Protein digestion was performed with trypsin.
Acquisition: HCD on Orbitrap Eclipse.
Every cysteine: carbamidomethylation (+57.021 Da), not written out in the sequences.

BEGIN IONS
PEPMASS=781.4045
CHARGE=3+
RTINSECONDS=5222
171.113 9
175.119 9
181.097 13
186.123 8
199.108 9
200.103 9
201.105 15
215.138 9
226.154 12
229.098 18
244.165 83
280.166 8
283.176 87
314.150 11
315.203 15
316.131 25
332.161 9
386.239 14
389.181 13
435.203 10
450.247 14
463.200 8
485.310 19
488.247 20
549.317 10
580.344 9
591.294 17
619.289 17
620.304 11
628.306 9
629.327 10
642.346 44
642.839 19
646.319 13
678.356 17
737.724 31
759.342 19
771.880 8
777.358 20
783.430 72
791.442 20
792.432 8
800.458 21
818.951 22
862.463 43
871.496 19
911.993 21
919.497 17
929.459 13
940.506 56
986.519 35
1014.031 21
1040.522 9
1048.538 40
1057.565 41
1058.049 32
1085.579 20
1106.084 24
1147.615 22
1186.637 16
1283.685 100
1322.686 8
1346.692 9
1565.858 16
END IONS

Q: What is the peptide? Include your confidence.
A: MPSFGVSAPGKPTVDASLDVAAPK [99%]

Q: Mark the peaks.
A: internal VA 171.113 | internal PT-H2O 181.097 | internal GK 186.123 | internal PT 199.108 | a2 201.105 | y2-H2O 226.154 | b2 229.098 | y2 244.165 | internal PGK 283.176 | internal PSF-H2O 314.150 | y3 315.203 | b3 316.131 | internal PSF 332.161 | y4 386.239 | internal PSFG 389.181 | a4 435.203 | b4 463.200 | y5 485.310 | internal PSFGV 488.247 | internal PGKPTV 580.344 | a6 591.294 | b6 619.289 | b13-H2O²⁺ 620.304 | b13²⁺ 629.327 | y13²⁺ 642.346 | y23³⁺ 737.724 | b8-H2O 759.342 | b16²⁺ 771.880 | b8 777.358 | y16²⁺ 783.430 | y8 800.458 | y17²⁺ 818.951 | y18²⁺ 862.463 | y9 871.496 | y19²⁺ 911.993 | b19²⁺ 929.459 | y20²⁺ 940.506 | y10 986.519 | y21²⁺ 1014.031 | y22-H2O²⁺ 1048.538 | y22²⁺ 1057.565 | y11 1085.579 | y23²⁺ 1106.084 | y12 1186.637 | y13 1283.685 | y16 1565.858